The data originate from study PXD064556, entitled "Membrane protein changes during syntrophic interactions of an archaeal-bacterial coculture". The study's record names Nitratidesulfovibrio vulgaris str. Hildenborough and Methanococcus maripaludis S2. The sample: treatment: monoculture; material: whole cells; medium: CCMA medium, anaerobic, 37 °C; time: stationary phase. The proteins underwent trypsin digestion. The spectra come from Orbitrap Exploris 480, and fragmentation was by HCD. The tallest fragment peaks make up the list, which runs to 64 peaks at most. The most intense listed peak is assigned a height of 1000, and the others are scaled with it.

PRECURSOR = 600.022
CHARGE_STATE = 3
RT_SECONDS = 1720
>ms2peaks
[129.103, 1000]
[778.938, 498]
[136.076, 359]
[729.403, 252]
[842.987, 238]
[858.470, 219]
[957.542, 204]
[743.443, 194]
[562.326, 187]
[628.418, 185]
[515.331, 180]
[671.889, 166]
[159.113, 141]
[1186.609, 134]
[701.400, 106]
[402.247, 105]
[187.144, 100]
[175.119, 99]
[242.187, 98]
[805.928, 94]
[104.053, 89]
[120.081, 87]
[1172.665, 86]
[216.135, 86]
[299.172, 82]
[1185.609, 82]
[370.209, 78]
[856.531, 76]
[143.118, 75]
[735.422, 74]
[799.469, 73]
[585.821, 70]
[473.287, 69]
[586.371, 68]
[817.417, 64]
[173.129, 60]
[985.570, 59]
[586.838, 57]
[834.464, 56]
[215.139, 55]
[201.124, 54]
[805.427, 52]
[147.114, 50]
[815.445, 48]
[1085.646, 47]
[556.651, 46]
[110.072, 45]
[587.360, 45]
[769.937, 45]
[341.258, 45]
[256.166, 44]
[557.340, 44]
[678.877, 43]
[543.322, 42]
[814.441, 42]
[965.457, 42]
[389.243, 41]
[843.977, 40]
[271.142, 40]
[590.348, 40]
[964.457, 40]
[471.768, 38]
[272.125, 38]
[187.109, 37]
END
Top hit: IKVDGLSKVDDLNLIR, probability 99%
Molecular formula: C79H140N22O25
Monoisotopic mass: 1797.0360 Da
Share of listed intensity explained: 42%
From protein: GH3 auxin-responsive promoter (MMP0458, Q6M015)
Protein positions: 149-164
Organism: Methanococcus maripaludis
Explained peaks: 175.119 [y1] | 242.187 [b2] | 272.125 [internal VDG] | 341.258 [b3] | 515.331 [y4] | 543.322 [y9++] | 562.326 [y15+++] | 585.821 [b11++] | 586.838 [y10++] | 628.418 [y5] | 671.889 [y12++] | 729.403 [y13++] | 743.443 [y6] | 769.937 [y14-H2O++] | 778.938 [y14++] | 834.464 [y15-NH3++] | 842.987 [y15++] | 858.470 [y7] | 957.542 [y8] | 1172.665 [y10]